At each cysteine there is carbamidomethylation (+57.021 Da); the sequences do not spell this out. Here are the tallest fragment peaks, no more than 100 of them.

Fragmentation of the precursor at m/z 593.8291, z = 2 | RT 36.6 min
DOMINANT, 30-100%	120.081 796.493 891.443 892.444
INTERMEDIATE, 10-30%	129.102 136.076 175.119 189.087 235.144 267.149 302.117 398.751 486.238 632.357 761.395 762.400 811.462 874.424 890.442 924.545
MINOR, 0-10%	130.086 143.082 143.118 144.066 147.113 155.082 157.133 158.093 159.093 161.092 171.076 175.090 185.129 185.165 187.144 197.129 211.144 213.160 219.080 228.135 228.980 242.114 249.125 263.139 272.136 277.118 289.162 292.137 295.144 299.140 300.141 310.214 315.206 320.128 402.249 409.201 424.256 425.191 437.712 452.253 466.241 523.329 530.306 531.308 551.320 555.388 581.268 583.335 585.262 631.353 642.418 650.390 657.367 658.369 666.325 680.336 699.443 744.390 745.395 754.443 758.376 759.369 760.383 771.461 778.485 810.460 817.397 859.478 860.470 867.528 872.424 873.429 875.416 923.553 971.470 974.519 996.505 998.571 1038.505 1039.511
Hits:
1) TSMAPGSPIVVK	firm, 99%
PTMs: none; Chemical formula: C52H91N13O16S; Theoretical neutral mass: 1185.6427 Da; Order not fixed by the main ion series: T1-S2, P8-V11
Ion assignments:
147.113	y1
555.388	y5
642.418	y6
699.443	y7
796.493	y8
398.751	y8(2+)
867.528	y9
998.571	y10
189.087	b2
320.128	b3
129.102	y1-H2O
130.086	y1-NH3
778.485	y8-H2O
171.076	b2-H2O
302.117	b3-H2O
161.092	a2

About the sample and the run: Sample conditions: organism: Metallosphaera javensis; material: whole cells; treatment: none (host monoculture). The digest was prepared with trypsin. The instrument in this experiment was Orbitrap Exploris 480; ions were fragmented by HCD.